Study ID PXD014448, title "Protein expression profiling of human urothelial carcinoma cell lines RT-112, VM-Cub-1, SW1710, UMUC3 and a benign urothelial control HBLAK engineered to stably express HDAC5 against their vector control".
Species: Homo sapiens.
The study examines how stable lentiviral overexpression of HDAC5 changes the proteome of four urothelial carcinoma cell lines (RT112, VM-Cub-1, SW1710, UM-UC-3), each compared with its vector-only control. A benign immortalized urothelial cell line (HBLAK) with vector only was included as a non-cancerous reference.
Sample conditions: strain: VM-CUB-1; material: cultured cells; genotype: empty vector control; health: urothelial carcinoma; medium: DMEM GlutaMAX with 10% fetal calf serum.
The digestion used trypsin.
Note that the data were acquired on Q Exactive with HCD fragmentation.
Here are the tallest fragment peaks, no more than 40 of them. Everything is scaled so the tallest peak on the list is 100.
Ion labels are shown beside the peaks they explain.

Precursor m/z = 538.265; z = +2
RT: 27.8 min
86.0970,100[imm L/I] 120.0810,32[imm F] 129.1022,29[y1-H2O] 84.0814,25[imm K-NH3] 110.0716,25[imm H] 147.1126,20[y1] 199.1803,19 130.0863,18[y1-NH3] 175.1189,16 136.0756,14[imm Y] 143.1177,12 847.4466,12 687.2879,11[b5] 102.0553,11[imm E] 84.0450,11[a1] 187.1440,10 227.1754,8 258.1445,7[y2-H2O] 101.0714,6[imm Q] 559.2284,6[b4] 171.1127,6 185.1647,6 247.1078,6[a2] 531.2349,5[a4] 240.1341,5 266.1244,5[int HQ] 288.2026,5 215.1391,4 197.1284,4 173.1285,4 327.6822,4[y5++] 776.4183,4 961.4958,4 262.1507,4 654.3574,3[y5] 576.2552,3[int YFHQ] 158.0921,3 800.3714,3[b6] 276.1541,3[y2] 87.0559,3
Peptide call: (-17.03)-QYFHQLEK
Estimated confidence: 0.99
Modifications: cyclisation to pyroglutamate on the N-terminus
Chemical formula: C51H70N12O14
Theoretical neutral mass: 1074.5134 Da
Intensity explained: 73%
Backbone bonds with an ion: 5 of 7